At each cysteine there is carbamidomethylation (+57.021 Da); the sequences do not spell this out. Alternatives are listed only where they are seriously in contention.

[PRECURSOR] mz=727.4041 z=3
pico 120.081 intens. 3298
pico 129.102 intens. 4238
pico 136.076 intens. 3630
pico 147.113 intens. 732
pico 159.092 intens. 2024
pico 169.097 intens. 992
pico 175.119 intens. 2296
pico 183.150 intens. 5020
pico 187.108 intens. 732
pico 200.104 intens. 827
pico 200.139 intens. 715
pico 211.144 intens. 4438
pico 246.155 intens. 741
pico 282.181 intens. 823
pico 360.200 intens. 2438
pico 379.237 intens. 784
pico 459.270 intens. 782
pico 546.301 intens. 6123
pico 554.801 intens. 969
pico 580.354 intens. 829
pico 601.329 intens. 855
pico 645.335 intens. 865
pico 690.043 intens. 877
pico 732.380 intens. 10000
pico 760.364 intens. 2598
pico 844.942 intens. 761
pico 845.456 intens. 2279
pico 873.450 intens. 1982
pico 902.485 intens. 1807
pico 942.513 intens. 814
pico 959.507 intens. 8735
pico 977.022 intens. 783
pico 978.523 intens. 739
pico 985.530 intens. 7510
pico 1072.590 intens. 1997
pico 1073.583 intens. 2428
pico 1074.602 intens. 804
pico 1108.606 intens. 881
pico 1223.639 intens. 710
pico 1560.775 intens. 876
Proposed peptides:
* IPPAIKSANSELGGIWSVGQR | near certain, 99%
PTMs: none; Error: +7.1 ppm; Matched intensity: 69%; Protein: COP9 signalosome complex subunit 8 (COPS8, Q99627); Organism: Homo sapiens; Measured neutral mass: 2179.190 Da
Ion assignments:
* 159.092 = imm. W
* 169.097 = int. PA
* 175.119 = y1
* 183.150 = a2
* 187.108 = int. SV
* 211.144 = b2
* 282.181 = int. PAI
* 360.200 = y3
* 379.237 = b4
* 459.270 = y4
* 546.301 = y5
* 554.801 = b11(2+)
* 732.380 = y6
* 844.942 = y16(2+)
* 845.456 = y7
* 902.485 = y8
* 959.507 = y9
* 977.022 = y19-NH3(2+)
* 985.530 = y19(2+)
* 1072.590 = y10
* 1108.606 = b11
* 1560.775 = y15

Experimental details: Sample origin: Homo sapiens. Protease used: trypsin. Method used for fragmentation: HCD.